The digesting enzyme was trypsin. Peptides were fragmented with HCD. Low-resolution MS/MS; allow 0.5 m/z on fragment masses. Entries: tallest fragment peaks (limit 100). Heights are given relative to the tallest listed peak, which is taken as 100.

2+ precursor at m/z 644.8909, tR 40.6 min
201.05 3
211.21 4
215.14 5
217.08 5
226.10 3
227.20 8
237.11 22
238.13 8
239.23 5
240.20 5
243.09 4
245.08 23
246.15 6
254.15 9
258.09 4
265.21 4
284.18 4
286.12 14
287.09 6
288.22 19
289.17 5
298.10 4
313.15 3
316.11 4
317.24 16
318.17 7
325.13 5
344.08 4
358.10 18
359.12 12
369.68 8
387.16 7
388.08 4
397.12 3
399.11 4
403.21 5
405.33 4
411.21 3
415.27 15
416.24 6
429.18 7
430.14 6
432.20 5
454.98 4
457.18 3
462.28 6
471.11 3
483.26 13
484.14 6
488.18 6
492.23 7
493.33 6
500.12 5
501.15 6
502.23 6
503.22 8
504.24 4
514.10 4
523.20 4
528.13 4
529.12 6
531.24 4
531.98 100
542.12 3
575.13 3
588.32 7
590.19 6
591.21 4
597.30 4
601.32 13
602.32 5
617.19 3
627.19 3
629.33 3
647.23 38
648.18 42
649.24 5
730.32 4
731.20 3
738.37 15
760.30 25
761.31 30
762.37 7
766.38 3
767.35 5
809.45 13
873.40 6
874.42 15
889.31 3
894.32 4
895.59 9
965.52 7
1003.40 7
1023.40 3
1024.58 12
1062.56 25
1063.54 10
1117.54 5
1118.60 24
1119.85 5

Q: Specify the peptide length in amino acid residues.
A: It has 12 residues.

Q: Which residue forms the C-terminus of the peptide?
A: R = arginine.

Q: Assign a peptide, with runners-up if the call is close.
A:
- ILPGVAHLELAR (firm, 99%)

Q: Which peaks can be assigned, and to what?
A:
246.15  y2
488.18  y4
601.32  y5
738.37  y6
369.68  y6++
809.45  y7
965.52  y9
483.26  y9++
1062.56  y10
531.98  y10++
227.20  b2
462.28  b5-H2O
602.32  y5 iso1
1063.54  y10 iso1

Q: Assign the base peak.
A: What appears at m/z 531.98 is y10++, namely the last 10 residues (PGVAHLELAR), charge 2+.